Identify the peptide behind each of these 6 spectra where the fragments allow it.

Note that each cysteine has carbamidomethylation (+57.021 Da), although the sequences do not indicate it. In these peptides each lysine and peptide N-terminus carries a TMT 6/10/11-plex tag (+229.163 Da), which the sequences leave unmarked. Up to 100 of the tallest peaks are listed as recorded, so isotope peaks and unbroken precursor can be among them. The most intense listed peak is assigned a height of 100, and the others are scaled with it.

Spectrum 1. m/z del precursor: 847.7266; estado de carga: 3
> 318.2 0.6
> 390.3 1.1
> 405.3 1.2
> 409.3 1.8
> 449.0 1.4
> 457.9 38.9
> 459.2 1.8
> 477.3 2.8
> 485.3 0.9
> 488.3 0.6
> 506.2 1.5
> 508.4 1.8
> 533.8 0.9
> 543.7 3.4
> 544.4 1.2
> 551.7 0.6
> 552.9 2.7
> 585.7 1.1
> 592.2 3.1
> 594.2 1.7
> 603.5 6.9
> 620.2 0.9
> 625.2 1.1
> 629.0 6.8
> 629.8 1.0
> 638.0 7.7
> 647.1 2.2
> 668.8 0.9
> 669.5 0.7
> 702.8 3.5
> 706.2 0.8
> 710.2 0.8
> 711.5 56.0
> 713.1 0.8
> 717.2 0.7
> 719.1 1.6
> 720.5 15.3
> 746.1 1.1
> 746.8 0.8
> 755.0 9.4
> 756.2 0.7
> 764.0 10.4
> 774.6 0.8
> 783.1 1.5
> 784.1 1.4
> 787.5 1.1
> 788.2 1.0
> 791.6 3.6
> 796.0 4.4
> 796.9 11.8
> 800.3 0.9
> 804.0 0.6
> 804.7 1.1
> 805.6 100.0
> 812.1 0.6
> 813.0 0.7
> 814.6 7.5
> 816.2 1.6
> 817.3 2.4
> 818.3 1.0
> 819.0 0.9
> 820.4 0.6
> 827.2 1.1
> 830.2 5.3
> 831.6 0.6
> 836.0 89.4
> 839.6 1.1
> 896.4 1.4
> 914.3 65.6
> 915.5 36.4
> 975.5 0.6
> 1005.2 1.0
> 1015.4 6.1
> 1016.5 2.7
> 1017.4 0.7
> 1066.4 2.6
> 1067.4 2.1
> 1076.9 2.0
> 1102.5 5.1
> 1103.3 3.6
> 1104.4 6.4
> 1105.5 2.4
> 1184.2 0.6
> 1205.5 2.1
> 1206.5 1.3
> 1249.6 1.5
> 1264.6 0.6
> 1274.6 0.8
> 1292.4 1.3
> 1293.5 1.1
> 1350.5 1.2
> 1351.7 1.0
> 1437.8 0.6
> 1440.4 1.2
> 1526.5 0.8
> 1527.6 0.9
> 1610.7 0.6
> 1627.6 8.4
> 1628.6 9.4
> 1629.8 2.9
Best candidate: NN[Deamidated]GSNNSSVTSFSTPPQDSSQR
Reliability: 75%
Other possibilities: N[Deamidated]NGSNNSSVTSFSTPPQDSSQR, probability 25%
These differ only in where the modification sits.
Organism: Mus musculus
Measured neutral mass: 2540.158 Da
Interpreted peaks for the leading candidate:
- 805.6: b_14-H2O++
- 914.3: y_8+
- 711.5: b_12-H2O++
- 457.9: y_8++
- 915.5: y_8+ isotope
- 720.5: b_12++ or y_6+
- 764.0: b_13++
- 755.0: b_13-H2O++
- 1628.6: b_14+ isotope
- 1627.6: b_14+
- 638.0: b_11-H2O++
- 814.6: b_14++
- 1104.4: b_9+
- 1015.4: y_9+
- 1102.5: y_10+
- 1103.3: y_10+ isotope
- 592.2: y_5+
- 477.3: y_4+
- 1016.5: y_9+ isotope
- 552.9: b_9++
- 817.3: y_7+
- 1105.5: b_9+ isotope
- 1205.5: b_10+
- 1206.5: b_10+ isotope
- 818.3: y_7+ isotope

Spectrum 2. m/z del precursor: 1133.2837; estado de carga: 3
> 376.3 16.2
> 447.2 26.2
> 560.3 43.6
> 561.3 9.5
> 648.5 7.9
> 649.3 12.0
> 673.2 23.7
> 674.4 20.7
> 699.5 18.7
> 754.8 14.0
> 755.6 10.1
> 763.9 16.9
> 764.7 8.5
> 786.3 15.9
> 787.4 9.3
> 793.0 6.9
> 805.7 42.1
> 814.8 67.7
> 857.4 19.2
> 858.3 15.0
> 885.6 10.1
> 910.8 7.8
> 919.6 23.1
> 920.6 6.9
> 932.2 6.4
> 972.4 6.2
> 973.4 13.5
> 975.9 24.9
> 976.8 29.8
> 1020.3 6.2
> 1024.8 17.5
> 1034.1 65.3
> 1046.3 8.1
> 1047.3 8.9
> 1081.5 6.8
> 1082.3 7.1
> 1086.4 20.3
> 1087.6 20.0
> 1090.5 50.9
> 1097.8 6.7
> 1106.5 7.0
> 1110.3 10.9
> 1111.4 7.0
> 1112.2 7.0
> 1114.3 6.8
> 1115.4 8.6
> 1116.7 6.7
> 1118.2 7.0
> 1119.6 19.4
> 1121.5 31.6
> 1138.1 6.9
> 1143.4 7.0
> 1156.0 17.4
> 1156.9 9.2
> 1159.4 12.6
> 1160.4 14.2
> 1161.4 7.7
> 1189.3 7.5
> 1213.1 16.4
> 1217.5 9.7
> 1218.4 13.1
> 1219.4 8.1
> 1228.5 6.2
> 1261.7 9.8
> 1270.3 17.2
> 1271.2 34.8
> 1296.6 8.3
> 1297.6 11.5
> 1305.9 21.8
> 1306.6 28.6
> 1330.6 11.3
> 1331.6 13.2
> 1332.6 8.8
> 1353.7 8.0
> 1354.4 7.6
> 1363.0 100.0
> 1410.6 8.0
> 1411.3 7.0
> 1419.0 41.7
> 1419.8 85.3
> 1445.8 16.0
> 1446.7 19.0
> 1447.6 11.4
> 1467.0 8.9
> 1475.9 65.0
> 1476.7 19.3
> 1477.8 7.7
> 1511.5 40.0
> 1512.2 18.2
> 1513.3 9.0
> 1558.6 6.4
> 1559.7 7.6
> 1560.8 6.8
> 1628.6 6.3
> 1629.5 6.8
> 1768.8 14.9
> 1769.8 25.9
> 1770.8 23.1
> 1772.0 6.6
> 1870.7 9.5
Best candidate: AAYSFYN[Deamidated]IHTETPLLDLMNDALIIAK isolated at M+1
Reliability: 50%
Other possibilities: AAYSFYNIHTETPLLDLMN[Deamidated]DALIIAK isolated at M+1, probability 40%
Organism: Mus musculus
Measured neutral mass: 3396.829 Da (M+1 peak)
Interpreted peaks for the leading candidate:
- 1363.0: b_22++
- 814.8: b_12++
- 1034.1: b_16++
- 1475.9: b_24++
- 1090.5: b_17++
- 560.3: y_3+
- 1419.0: b_23++
- 1511.5: b_25++
- 976.8: b_15++
- 447.2: y_2+
- 673.2: y_4+
- 1305.9: b_21++ or y_21-H2O++
- 1086.4: y_8+
- 1119.6: y_18++
- 857.4: y_6+
- 1156.0: b_18++
- 1213.1: b_19++
- 376.3: y_1+
- 1445.8: y_11+
- 786.3: y_5+
- 1768.8: y_14+
- 1160.4: b_8+
- 649.3: b_9++
- 1330.6: y_10+
- 1261.7: b_20-H2O++
- 1217.5: y_9+
- 561.3: y_3+ isotope
- 787.4: y_5+ isotope
- 1047.3: b_7+
- 1353.7: b_22-H2O++
- 910.8: b_14-H2O++
- 1161.4: b_8+ isotope
- 1559.7: y_12+ isotope
- 1143.4: b_8-NH3+
- 1081.5: b_17-H2O++
- 1629.5: b_12+ isotope
- 1558.6: y_12+
- 932.2: b_6+
- 1628.6: b_12+
- 972.4: y_7+

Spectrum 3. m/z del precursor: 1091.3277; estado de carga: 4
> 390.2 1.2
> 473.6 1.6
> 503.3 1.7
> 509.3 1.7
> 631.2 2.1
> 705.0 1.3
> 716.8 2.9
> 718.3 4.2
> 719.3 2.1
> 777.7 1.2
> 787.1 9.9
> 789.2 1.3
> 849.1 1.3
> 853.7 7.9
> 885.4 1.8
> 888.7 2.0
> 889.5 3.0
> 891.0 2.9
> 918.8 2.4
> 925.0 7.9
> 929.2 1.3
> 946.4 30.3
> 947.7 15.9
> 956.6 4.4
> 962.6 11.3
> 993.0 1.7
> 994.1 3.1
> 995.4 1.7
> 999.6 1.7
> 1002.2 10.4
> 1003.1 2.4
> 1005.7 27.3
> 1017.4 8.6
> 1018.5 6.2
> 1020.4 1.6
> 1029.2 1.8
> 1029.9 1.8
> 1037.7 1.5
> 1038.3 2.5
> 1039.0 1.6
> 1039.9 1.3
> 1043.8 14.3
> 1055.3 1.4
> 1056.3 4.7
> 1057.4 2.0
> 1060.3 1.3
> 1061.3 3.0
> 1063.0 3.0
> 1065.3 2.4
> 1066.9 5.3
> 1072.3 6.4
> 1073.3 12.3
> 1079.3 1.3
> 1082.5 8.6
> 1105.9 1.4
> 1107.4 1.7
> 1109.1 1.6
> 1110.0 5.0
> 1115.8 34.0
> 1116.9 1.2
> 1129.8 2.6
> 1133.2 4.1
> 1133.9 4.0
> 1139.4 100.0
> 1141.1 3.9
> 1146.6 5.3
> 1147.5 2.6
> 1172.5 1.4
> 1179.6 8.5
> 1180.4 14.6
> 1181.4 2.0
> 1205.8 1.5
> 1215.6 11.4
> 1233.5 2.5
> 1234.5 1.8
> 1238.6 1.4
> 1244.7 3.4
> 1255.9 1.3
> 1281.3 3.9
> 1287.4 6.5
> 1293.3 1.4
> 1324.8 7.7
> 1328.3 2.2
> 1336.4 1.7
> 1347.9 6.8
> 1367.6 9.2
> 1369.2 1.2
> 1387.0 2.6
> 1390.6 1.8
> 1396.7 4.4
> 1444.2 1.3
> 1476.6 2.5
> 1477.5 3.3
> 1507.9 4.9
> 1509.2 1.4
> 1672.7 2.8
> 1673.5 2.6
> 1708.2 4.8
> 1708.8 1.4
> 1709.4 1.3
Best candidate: RVEIQVPKPAEAPNCPLPSQTLENSEAPMSQLQSR isolated at M+2
Reliability: 70%
Other possibilities: RVEIQVPKPAEAPN[Deamidated]CPLPSQTLENSEAPMSQLQSR isolated at M+1, probability 20%; RVEIQVPKPAEAPNCPLPSQ[Deamidated]TLENSEAPMSQLQSR isolated at M+1, probability 5%
The extra dalton could be deamidation or an isotope peak.
Organism: Mus musculus
Measured neutral mass: 4361.282 Da (M+2 peak)
Interpreted peaks for the leading candidate:
- 1139.4: b_27+++
- 1115.8: b_26+++
- 946.4: y_8+
- 1005.7: b_23+++
- 1215.6: y_11-H2O+
- 962.6: b_22+++
- 1002.2: y_18++
- 787.1: b_17+++
- 1017.4: y_9+
- 1179.6: b_17++
- 853.7: b_11++
- 1018.5: y_9+ isotope
- 1146.6: y_10+
- 1708.2: b_27++
- 718.3: y_6+
- 1147.5: y_10+ isotope
- 1233.5: y_11+
- 1328.3: y_24++
- 719.3: y_6+ isotope
- 631.2: y_5+
- 1234.5: y_11+ isotope

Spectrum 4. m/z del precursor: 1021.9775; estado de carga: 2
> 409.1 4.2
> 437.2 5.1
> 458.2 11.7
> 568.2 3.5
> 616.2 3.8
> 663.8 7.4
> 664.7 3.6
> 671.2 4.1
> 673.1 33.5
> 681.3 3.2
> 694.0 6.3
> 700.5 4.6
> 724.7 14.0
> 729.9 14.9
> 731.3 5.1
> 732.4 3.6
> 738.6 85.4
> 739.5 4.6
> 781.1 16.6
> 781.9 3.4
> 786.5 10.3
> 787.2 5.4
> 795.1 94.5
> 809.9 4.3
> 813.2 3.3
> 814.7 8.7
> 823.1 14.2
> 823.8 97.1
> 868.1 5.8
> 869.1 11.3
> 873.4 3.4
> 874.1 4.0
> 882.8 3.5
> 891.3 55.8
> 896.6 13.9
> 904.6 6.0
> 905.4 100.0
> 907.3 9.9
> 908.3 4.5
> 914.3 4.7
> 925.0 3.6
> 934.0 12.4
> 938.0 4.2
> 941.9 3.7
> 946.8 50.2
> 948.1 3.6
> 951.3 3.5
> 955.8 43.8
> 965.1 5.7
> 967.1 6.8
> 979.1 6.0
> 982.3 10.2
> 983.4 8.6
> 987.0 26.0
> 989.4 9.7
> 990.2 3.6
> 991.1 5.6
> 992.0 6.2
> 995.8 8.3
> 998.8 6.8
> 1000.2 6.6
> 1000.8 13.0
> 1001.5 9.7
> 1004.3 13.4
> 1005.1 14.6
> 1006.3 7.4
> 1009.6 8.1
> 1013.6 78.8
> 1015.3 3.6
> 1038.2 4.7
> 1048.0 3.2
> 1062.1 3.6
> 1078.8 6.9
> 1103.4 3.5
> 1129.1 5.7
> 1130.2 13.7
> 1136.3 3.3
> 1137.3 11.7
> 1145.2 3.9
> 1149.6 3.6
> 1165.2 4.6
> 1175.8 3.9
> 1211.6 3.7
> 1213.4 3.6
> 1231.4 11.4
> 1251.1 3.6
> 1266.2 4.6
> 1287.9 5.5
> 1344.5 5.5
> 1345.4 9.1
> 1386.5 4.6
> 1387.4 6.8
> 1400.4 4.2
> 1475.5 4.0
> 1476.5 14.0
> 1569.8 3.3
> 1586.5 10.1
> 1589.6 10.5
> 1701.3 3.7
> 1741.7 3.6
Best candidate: LDWSHNFTNMLGYTD
Reliability: 99%
Other possibilities: none found
Theoretical neutral mass: 2041.9407 Da
Error: -0.1 ppm
Share of listed intensity explained: 40%
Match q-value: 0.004
Measured neutral mass: 2041.940 Da
Peptide ends: one end was not made by the enzyme
Order not fixed by the main ion series: L1-D2, H5-N6, T8-N9
Interpreted peaks:
- 905.4: b_13++
- 823.8: b_12++
- 795.1: b_11++
- 738.6: b_10++
- 955.8: b_14++
- 673.1: b_9++
- 458.2: b_2+
- 982.3: b_6+
- 437.2: y_4-H2O+
- 731.3: b_4+
- 914.3: y_8+
- 700.5: y_12++
- 568.2: y_5+
- 681.3: y_6-H2O+

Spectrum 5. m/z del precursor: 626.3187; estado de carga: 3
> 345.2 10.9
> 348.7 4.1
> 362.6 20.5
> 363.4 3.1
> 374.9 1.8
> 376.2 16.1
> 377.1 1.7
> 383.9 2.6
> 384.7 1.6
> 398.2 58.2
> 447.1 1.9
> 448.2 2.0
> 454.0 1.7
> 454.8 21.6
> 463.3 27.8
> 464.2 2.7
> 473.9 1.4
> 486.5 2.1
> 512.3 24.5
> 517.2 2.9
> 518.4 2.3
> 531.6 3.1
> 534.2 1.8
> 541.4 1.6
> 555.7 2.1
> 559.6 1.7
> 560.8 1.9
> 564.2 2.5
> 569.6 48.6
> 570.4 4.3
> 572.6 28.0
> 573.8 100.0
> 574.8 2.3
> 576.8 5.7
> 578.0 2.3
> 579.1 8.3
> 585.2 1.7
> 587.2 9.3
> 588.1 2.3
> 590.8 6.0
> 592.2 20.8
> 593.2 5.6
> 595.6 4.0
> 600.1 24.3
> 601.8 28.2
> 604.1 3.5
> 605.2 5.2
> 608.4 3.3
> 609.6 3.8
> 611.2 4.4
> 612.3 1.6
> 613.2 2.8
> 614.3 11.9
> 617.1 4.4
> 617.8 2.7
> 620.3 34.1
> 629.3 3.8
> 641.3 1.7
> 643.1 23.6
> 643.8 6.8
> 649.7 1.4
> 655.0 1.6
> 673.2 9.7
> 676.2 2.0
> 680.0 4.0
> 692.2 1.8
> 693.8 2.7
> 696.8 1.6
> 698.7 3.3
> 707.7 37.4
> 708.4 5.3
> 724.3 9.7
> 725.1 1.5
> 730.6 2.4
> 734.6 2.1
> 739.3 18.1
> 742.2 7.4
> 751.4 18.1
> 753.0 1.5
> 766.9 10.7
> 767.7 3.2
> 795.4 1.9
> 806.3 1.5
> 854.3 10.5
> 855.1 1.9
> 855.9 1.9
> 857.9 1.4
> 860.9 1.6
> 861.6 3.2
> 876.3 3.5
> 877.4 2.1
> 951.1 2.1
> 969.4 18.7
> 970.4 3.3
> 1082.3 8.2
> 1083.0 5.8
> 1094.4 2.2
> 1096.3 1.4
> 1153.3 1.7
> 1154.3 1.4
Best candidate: N[Deamidated]GGQHAIDDFESK
Reliability: 99%
Other possibilities: none found
Theoretical neutral mass: 1875.9369 Da
Error: -1.4 ppm
Share of listed intensity explained: 53%
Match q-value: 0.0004
Organism: Mus musculus
Measured neutral mass: 1875.934 Da
Order not fixed by the main ion series: G2-Q4
Interpreted peaks:
- 398.2: b_6++
- 569.6: b_9++
- 707.7: b_11++
- 620.3: precursor-H2O+++
- 463.3: y_2+
- 512.3: b_8++
- 643.1: b_10++
- 454.8: b_7++
- 592.2: y_3+
- 362.6: b_5++
- 969.4: y_6+
- 739.3: y_4+
- 751.4: b_12++
- 376.2: y_1+
- 345.2: b_1+
- 766.9: y_12++
- 854.3: y_5+
- 724.3: b_5+
- 587.2: b_4+
- 593.2: y_3+ isotope
- 970.4: y_6+ isotope
- 464.2: y_2+ isotope
- 588.1: b_4+ isotope
- 855.1: y_5+ isotope
- 377.1: y_1+ isotope

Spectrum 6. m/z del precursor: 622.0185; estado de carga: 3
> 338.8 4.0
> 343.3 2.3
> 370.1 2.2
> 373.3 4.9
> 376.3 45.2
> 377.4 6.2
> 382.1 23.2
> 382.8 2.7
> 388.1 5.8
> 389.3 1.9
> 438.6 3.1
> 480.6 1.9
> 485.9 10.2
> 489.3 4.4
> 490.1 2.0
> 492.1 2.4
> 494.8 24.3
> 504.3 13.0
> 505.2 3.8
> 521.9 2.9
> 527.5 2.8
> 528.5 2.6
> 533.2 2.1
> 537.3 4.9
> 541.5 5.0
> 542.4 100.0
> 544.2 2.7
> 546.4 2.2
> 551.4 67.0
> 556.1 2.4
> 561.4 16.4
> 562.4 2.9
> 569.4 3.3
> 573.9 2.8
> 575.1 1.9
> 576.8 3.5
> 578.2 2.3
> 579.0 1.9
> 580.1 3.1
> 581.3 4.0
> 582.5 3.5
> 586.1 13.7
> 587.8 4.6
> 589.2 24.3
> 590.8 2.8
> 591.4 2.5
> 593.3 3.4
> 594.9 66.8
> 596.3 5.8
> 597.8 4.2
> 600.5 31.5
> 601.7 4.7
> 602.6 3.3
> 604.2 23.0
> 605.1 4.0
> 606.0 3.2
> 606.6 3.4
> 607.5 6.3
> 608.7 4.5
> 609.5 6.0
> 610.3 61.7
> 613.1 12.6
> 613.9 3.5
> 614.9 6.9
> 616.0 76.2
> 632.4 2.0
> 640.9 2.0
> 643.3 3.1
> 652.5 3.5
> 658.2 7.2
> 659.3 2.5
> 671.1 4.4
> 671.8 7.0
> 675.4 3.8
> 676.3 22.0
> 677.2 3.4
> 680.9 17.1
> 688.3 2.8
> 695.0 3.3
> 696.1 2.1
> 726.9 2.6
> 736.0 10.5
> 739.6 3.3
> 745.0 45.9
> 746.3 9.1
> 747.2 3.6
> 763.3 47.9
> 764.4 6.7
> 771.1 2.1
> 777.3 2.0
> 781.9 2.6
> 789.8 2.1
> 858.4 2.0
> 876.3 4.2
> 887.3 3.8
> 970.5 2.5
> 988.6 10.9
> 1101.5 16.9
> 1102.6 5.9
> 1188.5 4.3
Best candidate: LALGSTDTLSN[Deamidated]GQK
Reliability: 98%
Other possibilities: none found
Theoretical neutral mass: 1863.0355 Da
Error: -1.0 ppm
Share of listed intensity explained: 64%
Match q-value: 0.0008
Organism: Mus musculus
Measured neutral mass: 1863.034 Da
Order not fixed by the main ion series: A2-L3, G4-T8
Interpreted peaks:
- 542.4: b_9-H2O++
- 616.0: precursor-H2O+++
- 551.4: b_9++
- 594.9: b_10++
- 763.3: y_5+
- 745.0: b_13++
- 376.3: y_1+
- 494.8: b_8++
- 382.1: y_5++
- 676.3: y_4+
- 680.9: b_12++
- 1101.5: b_9+
- 561.4: y_3+
- 586.1: b_10-H2O++
- 504.3: y_2+
- 988.6: b_8+
- 736.0: b_13-H2O++
- 485.9: b_8-H2O++
- 746.3: y_5-NH3+
- 764.4: y_5+ isotope
- 377.4: y_1+ isotope
- 1102.6: b_9+ isotope
- 505.2: y_2+ isotope
- 747.2: y_5-NH3+ isotope
- 677.2: y_4+ isotope
- 562.4: y_3+ isotope
- 527.5: b_3+
- 343.3: b_1+

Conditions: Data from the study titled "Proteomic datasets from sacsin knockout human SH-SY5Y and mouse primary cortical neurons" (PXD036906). Organism: Mus musculus. Protein cleavage by trypsin. Precursors were fragmented using CID. Low-resolution MS/MS; allow 0.5 m/z on fragment masses.